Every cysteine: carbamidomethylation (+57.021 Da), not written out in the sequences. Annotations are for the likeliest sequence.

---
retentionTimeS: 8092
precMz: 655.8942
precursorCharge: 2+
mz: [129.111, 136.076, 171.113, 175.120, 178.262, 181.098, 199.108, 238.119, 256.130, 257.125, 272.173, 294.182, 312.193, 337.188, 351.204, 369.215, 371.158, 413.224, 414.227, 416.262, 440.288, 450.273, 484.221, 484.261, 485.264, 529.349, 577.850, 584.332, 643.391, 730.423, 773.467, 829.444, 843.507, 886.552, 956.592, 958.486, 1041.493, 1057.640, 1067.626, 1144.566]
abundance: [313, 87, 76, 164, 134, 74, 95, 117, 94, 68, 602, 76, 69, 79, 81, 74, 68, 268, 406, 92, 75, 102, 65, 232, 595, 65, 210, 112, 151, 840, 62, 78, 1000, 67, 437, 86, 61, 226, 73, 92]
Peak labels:
- y7, 843.51
- y6, 730.42
- y8, 956.59
- y9, 1057.64
- y10^2, 577.85
- y1, 175.12
- y5, 643.39
- internal GPT-H2O, 238.12
- b5-H2O, 450.27
- internal PT, 199.11
- internal GPT, 256.13
- y3, 416.26
- b4-H2O, 337.19
- internal PT-CO, 171.11
- internal PTL-H2O, 294.18
- internal PT-H2O, 181.10
- internal GPTL, 369.22
- internal PTL, 312.19
- y4, 529.35
Candidate: VGPTLLSNIQIR
Confidence: firm
Elemental formula: C58H103N17O17; Calculated monoisotopic mass: 1309.7718 Da; Precursor mass error: +1.6 ppm; Bond coverage: 9 of 11; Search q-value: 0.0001; From protein: Carbamoyltransferase protein (RHE_PD00268, Q8KIP0); Position in protein: 241-252; Protein's organism: Rhizobium etli; Precursor neutral mass: 1309.774 Da; Order not fixed by the main ion series: V1-G2, Q10-I11

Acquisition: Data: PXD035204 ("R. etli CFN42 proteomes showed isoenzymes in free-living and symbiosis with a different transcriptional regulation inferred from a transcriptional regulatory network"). The biological material was derived from Rhizobium etli CFN 42. Conditions of this sample: strain: CFN42; material: free-living cells; setting: free-living culture; time: 6 h growth; medium: minimal medium with ammonium chloride and succinate. The peptides result from digestion with trypsin. MS/MS on LTQ, fragmentation by HCD.